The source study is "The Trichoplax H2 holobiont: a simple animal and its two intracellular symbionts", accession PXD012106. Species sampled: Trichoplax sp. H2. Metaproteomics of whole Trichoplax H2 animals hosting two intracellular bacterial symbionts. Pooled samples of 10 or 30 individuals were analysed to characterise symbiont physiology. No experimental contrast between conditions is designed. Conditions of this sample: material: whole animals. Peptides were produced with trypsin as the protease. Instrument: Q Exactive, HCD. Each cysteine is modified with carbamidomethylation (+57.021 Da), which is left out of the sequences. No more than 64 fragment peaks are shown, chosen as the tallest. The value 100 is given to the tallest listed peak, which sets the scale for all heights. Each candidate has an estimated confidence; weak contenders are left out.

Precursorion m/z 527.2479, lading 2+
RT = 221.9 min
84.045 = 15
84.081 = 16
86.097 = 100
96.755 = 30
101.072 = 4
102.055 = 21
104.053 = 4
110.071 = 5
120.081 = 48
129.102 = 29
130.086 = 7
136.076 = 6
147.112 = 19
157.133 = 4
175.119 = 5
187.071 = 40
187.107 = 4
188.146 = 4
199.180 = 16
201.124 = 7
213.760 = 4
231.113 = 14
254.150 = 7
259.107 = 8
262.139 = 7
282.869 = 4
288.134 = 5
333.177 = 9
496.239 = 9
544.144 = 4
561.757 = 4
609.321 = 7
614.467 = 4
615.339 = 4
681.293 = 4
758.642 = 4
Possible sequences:
1) (-17.03)-QFGEIYADK, probability 0.99
Modifications: cyclisation to pyroglutamate on the N-terminus; Formula: C49H68N10O16; Calculated monoisotopic mass: 1052.4815 Da; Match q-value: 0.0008; Order taken from the database: Q1-F2, G3-E4
Fragment matches: 84.045 [a1] | 84.081 [immonium K-NH3] | 86.097 [immonium L/I] | 101.072 [immonium Q] | 102.055 [immonium E] | 120.081 [immonium F] | 129.102 [y1-H2O] | 130.086 [y1-NH3] | 136.076 [immonium Y] | 147.112 [y1] | 187.071 [int GE] | 231.113 [a2] | 259.107 [b2] | 262.139 [y2] | 288.134 [a3] | 333.177 [y3] | 496.239 [y4] | 609.321 [y5]